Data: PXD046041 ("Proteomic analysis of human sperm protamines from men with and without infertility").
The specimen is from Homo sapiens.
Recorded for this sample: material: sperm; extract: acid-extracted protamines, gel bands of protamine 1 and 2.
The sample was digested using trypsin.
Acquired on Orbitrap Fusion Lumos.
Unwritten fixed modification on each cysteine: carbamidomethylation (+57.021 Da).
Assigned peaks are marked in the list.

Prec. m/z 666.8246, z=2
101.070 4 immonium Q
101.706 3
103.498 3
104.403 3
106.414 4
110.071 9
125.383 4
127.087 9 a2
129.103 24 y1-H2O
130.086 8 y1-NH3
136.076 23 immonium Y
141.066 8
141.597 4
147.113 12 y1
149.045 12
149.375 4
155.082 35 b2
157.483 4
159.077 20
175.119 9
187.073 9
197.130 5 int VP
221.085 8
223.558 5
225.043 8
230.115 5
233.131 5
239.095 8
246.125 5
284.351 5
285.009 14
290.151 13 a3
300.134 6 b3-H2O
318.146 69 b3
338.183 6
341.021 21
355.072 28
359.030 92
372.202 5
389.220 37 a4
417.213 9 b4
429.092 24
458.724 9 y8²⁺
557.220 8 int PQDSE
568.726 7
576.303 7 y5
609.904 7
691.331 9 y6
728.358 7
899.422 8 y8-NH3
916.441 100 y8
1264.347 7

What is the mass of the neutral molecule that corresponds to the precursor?
1331.635 Da, where the mass equals 2 times (m/z − 1.00728).

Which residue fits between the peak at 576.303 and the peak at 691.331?
The step is 115.028; aspartate (D) has residue mass 115.027 and matches it.

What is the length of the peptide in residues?
Length: 12 residues.

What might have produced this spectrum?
{"GPYVPQDSEVNK": 0.99}

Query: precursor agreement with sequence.
m/z calculated: 666.8251. Resulting error: -0.8 ppm.

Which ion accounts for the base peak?
m/z 916.441 represents y8, namely the last 8 residues (PQDSEVNK), charge 1+.

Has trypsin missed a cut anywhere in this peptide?
No missed sites.

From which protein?
Uncharacterized protein SPEM3 (SPEM3, A0A1B0GUW6), residues 869 to 880.